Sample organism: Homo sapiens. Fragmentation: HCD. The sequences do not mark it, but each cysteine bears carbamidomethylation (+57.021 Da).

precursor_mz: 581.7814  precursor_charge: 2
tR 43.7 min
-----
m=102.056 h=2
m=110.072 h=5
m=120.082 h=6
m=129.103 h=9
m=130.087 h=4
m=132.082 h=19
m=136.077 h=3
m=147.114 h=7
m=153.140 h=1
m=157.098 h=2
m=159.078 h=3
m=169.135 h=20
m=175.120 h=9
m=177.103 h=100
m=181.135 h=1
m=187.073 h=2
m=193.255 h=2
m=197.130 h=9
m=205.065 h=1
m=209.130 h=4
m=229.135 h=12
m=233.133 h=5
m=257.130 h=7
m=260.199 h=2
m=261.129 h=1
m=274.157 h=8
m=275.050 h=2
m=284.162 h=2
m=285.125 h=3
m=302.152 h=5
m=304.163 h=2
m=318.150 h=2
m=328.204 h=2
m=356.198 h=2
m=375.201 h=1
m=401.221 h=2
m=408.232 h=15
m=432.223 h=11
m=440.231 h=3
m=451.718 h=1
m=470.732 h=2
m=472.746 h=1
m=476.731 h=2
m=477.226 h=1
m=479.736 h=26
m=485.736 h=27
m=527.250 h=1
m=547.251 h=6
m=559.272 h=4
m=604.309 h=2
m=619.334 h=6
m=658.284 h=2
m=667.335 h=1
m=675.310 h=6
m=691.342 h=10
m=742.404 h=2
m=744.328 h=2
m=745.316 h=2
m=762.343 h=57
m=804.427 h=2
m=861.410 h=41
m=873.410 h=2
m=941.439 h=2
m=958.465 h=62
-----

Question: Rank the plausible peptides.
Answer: GFPVSQDQER (99%)

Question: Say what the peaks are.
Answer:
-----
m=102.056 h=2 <imm. E>
m=110.072 h=5 <?>
m=120.082 h=6 <imm. F>
m=129.103 h=9 <?>
m=130.087 h=4 <?>
m=132.082 h=19 <?>
m=136.077 h=3 <?>
m=147.114 h=7 <?>
m=153.140 h=1 <?>
m=157.098 h=2 <?>
m=159.078 h=3 <?>
m=169.135 h=20 <int. PV-CO>
m=175.120 h=9 <y1>
m=177.103 h=100 <a2>
m=181.135 h=1 <?>
m=187.073 h=2 <?>
m=193.255 h=2 <?>
m=197.130 h=9 <int. PV>
m=205.065 h=1 <?>
m=209.130 h=4 <?>
m=229.135 h=12 <?>
m=233.133 h=5 <?>
m=257.130 h=7 <?>
m=260.199 h=2 <?>
m=261.129 h=1 <?>
m=274.157 h=8 <a3>
m=275.050 h=2 <?>
m=284.162 h=2 <int. PVS>
m=285.125 h=3 <?>
m=302.152 h=5 <b3>
m=304.163 h=2 <y2>
m=318.150 h=2 <?>
m=328.204 h=2 <?>
m=356.198 h=2 <?>
m=375.201 h=1 <?>
m=401.221 h=2 <b4>
m=408.232 h=15 <?>
m=432.223 h=11 <y3>
m=440.231 h=3 <?>
m=451.718 h=1 <?>
m=470.732 h=2 <y8-H2O²⁺>
m=472.746 h=1 <?>
m=476.731 h=2 <?>
m=477.226 h=1 <?>
m=479.736 h=26 <y8²⁺>
m=485.736 h=27 <?>
m=527.250 h=1 <int. PVSQD>
m=547.251 h=6 <y4>
m=559.272 h=4 <?>
m=604.309 h=2 <?>
m=619.334 h=6 <?>
m=658.284 h=2 <y5-NH3>
m=667.335 h=1 <?>
m=675.310 h=6 <y5>
m=691.342 h=10 <?>
m=742.404 h=2 <?>
m=744.328 h=2 <y6-H2O>
m=745.316 h=2 <y6-NH3>
m=762.343 h=57 <y6>
m=804.427 h=2 <?>
m=861.410 h=41 <y7>
m=873.410 h=2 <?>
m=941.439 h=2 <y8-NH3>
m=958.465 h=62 <y8>
-----

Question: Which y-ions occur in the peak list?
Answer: y1, y2, y3, y4, y5, y6, y7 and y8.

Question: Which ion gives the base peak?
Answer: The identity of the m/z 177.103 peak is a2: the first 2 residues (GF), charge 1+, minus CO.

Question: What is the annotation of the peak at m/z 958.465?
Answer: The peak at m/z 958.465 belongs to y8, i.e. the last 8 residues (PVSQDQER), charge 1+.